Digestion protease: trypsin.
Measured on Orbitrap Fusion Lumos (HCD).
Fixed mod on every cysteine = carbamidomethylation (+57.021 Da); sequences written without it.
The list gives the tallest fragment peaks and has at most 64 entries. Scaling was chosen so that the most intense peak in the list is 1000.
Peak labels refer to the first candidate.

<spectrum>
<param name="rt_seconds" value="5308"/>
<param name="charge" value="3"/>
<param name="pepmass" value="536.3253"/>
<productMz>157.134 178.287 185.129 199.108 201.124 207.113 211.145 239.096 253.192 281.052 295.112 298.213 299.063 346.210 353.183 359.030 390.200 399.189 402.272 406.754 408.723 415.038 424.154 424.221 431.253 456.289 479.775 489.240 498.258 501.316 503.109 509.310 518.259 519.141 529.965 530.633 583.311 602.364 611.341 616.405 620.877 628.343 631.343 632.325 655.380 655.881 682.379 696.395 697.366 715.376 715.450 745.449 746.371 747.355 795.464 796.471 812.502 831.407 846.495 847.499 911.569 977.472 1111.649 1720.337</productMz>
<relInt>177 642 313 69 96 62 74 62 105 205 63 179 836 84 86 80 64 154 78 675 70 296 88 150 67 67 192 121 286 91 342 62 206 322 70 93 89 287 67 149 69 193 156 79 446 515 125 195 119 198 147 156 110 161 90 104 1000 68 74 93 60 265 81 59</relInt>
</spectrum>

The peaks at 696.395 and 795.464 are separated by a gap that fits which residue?
Difference 99.069, in line with valine (V) (residue mass 99.068).

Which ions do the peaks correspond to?
157.134 is a2, 185.129 is b2, 298.213 is b3, 399.189 is int PTAE, 406.754 is y7++, 456.289 is y8++, 498.258 is int PTAEV, 501.316 is y4, 602.364 is y5, 655.380 is y12++, 655.881 is y12++ isotope, 696.395 is b7, 715.450 is y6, 795.464 is b8, 812.502 is y7, 911.569 is y8, 1111.649 is y10

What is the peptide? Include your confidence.
ALIPTAEVPLTNLVR (prob. 99%)

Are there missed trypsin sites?
Missed cleavages: none.

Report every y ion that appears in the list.
y4, y5, y6, y7, y8, y10 and y12.

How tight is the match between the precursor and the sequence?
With a calculated m/z of 536.3224, the error comes to +5.4 ppm.